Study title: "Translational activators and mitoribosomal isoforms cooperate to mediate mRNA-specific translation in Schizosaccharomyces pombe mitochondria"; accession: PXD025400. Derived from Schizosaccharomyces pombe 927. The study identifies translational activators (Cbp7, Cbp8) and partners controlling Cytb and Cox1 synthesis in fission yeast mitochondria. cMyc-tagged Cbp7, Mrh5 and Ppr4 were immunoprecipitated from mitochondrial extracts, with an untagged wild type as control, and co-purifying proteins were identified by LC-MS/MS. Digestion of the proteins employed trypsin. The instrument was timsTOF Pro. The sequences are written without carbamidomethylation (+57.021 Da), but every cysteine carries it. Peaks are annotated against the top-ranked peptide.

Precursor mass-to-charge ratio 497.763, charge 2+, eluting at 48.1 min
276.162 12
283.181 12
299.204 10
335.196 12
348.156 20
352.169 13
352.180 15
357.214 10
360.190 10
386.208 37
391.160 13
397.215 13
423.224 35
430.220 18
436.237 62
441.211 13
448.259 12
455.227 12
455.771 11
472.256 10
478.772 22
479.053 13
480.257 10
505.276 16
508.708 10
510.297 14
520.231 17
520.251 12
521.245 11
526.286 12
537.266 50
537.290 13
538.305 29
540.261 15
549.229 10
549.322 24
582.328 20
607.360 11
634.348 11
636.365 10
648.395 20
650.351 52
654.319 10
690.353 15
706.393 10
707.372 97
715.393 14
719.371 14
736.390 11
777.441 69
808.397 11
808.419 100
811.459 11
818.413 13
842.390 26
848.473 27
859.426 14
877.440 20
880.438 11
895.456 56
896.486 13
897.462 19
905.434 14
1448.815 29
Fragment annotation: y3 423.224; y4 537.266; y5 650.351; y6 707.372; y7 808.419; y8 895.456; b7 719.371; y6-NH3 690.353; y8-H2O 877.440; NFE internal 391.160
Candidate peptides:
  VSTGINFEK [99%]
Molecular formula: C44H71N11O15
Calculated monoisotopic mass: 993.5131 Da
Explained intensity: 33%
Cleavages seen: 7 of 8
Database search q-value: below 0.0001
Likely co-fragmented peptide: FAEVITTSK, charge 2, m/z 498.27; its peaks: b3 348.156; y4 436.237; y5 549.322; y6 648.395; y7 777.441; y8 848.473